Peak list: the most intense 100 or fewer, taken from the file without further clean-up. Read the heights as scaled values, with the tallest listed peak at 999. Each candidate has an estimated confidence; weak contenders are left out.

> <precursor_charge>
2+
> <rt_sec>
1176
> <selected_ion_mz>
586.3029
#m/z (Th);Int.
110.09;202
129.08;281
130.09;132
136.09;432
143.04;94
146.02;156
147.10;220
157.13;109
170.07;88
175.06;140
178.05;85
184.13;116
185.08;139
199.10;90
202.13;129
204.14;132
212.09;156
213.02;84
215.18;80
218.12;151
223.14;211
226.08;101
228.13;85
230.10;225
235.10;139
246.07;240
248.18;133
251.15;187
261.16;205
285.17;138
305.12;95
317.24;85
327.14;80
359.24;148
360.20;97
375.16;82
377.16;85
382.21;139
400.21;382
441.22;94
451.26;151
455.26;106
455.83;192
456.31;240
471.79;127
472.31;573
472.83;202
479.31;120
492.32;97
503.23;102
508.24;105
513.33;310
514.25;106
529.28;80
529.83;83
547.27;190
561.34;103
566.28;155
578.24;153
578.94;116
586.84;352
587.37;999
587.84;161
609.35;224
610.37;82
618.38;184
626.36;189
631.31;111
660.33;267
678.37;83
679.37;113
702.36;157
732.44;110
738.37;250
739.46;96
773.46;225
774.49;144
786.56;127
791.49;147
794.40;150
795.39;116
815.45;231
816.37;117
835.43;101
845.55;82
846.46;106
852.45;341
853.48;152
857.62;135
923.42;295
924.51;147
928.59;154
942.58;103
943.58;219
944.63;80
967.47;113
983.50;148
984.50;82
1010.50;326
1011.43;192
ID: NDPNIDSVIGK - 0.90
Modified residues: none
Elemental formula: C49H82N14O19
Error: +2.7 ppm
Bonds covered: 8 of 10
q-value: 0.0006
Species: Nitrosopumilus maritimus
Measured neutral mass: 1170.591 Da
Order not fixed by the main ion series: N1-D2, S7-V8
Explained peaks: 147.10 y1, 204.14 y2, 317.24 y3, 503.23 y5, 618.38 y6, 845.55 y8, 942.58 y9, 230.10 b2, 327.14 b3, 441.22 b4, 129.08 y1-H2O, 212.09 b2-H2O, 202.13 a2

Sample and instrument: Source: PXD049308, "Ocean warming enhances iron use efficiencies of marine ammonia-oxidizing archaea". The sample material stems from Nitrosopumilus maritimus SCM1. Recorded for this sample: strain: SCM1; material: whole cells; medium: trace metal clean medium with 1 mM ammonia. Proteins were proteolysed with trypsin. The instrument used was Orbitrap Fusion. MS2 resolution: low (0.5 m/z tolerance).